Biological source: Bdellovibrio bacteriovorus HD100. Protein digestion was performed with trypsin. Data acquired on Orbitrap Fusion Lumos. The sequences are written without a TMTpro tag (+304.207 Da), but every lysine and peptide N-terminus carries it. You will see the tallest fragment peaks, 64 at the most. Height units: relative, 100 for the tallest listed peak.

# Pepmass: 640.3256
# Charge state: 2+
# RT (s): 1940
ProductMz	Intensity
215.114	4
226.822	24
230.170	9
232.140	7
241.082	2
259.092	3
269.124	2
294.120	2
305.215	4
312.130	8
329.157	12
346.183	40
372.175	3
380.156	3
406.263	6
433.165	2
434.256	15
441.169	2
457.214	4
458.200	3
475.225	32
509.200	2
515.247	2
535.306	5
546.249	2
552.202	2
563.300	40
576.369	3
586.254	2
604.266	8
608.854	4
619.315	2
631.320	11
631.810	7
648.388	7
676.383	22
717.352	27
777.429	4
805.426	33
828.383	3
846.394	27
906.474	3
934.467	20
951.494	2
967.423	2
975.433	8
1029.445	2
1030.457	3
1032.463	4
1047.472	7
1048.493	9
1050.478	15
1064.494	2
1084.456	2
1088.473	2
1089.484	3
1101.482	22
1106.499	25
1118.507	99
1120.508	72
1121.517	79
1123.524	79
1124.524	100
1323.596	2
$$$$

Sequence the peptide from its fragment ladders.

From precursor m/z 640.3256 and charge 2+, the neutral mass comes to 1278.637 Da.

Here is the y series, read from the C-terminus and starting from water plus a proton (19.018):
y2 232.140: +213.122 = perhaps G + R, or N + V (order unknown)
y3 346.183: +114.043 = N
y4 475.225: +129.042 = E
y5 604.266: +129.041 = E
y6 717.352: +113.086 = L/I
y7 846.394: +129.042 = E
How far from the last y ion to MH+? 433.25 = E with the terminal +304.21

Series: b; read from: N-terminus; start: a proton (1.007):
b1 434.256: +433.249 = E with the terminal +304.21
b2 563.300: +129.044 = E
b3 676.383: +113.083 = L/I
b4 805.426: +129.043 = E
b5 934.467: +129.041 = E
Between the last b ion and the whole peptide (MH+ - H2O): 327.17 = a gap, left open

Combined: EELEEN<gap 213.122>. These steps give only the mass of each gap. L = Leu or Ile.

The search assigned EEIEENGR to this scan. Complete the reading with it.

The gap of 213.122 is GR, calculated 213.123.
The whole peptide comes to 1278.638 Da, against 1278.637 measured.

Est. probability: 99%
Matched peaks: [(346.183, "y3"), (563.300, "b2"), (805.426, "b4"), (475.225, "y4"), (846.394, "y7"), (717.352, "y6"), (676.383, "b3"), (934.467, "b5"), (434.256, "b1"), (329.157, "y3-NH3"), (631.320, "precursor-H2O++"), (604.266, "y5"), (232.140, "y2"), (631.810, "precursor-NH3++"), (648.388, "a3"), (406.263, "a1"), (535.306, "a2"), (215.114, "y2-NH3"), (305.215, "tag ion"), (777.429, "a4"), (457.214, "y4-H2O"), (906.474, "a5"), (828.383, "y7-H2O"), (372.175, "internal EIE"), (458.200, "y4-NH3"), (586.254, "y5-H2O")]